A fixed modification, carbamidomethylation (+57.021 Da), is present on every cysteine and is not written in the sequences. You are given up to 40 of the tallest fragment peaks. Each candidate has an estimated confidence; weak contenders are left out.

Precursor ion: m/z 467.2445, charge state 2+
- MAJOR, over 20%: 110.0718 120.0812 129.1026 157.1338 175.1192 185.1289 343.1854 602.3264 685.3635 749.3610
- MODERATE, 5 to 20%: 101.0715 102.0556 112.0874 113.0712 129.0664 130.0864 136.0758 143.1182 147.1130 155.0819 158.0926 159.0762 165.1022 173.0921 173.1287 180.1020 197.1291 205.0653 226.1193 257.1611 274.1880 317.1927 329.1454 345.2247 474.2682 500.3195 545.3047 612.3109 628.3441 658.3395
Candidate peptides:
  ALM(+15.99)GAEAVR (99%)
Modifications: oxidation on M3
Theoretical neutral mass: 932.4750 Da
Error: -0.5 ppm
Explained intensity: 61%
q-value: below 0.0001
Order taken from the database: A1-L2
Marked peaks: 175.1192 y1, 274.1880 y2, 345.2247 y3, 474.2682 y4, 545.3047 y5, 602.3264 y6, 749.3610 y7, 185.1289 b2, 158.0926 y1-NH3, 257.1611 y2-NH3, 685.3635 y7-CH4SO, 157.1338 a2, 101.0715 internal GA-CO, 129.0664 internal GA, 205.0653 internal M(+15.99)G, 329.1454 internal GAEA, 102.0556 immonium E, 112.0874 immonium R-NH3

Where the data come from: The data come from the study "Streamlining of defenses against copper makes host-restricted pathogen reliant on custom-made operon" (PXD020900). Sample organism: Bordetella bronchiseptica. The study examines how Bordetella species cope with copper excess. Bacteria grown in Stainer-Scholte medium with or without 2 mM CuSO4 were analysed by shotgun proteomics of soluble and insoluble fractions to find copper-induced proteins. The sample: material: cells; medium: Stainer-Scholte medium. The protease here was trypsin. The measurements were made on Q Exactive.